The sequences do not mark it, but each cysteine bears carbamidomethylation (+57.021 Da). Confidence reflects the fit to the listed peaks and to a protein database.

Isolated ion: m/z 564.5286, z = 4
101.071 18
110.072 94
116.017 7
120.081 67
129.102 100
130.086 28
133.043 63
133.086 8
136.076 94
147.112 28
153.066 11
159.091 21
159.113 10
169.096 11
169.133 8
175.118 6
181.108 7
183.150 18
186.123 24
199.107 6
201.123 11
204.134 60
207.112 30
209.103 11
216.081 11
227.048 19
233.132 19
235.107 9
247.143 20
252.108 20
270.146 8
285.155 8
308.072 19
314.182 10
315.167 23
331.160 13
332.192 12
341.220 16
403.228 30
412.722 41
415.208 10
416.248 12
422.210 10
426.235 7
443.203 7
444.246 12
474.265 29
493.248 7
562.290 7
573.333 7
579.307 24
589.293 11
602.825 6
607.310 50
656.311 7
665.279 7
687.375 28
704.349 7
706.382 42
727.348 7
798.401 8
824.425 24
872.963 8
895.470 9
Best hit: KSDIYVCMISYAHNVAAQGK
Confidence in the match: uncertain, 55%
Other candidates: KSDIYVCM[+15.9949]ISFAHNVAAQGK (outside chance, 35%)
Different peptides fit this precursor.
Measured neutral mass: 2254.085 Da
Annotated peaks, taking the likeliest candidate: 101.071 Imm-Q; 110.072 Imm-H; 129.102 y1-H2O; 130.086 y1-NH3; 133.043 Imm-C(cam); 136.076 Imm-Y; 147.112 y1; 181.108 AH-CO internal; 186.123 y2-H2O; 199.107 b2-NH3; 201.123 IS internal; 204.134 y2; 207.112 YA-CO internal; 209.103 AH internal; 235.107 YA internal; 252.108 HN internal; 285.155 NVA internal; 314.182 y3-H2O; 315.167 y3-NH3; 331.160 b3; 332.192 y3; 403.228 y4; 412.722 y8++; 416.248 a4; 422.210 AHNV internal; 426.235 b4-H2O; 444.246 b4; 474.265 y5; 573.333 y6; 589.293 b5-H2O; 607.310 b5; 687.375 y7; 706.382 b6; 824.425 y8; 895.470 y9

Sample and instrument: Sample source (organism): Homo sapiens. Sample details: material: peripheral blood mononuclear cells; treatment: inflammatory stimulation; extract: cytoplasmic protein fraction; method: Q Exactive, shotgun LC-MS/MS. Proteins were subjected to digestion with trypsin. Fragmentation used: HCD.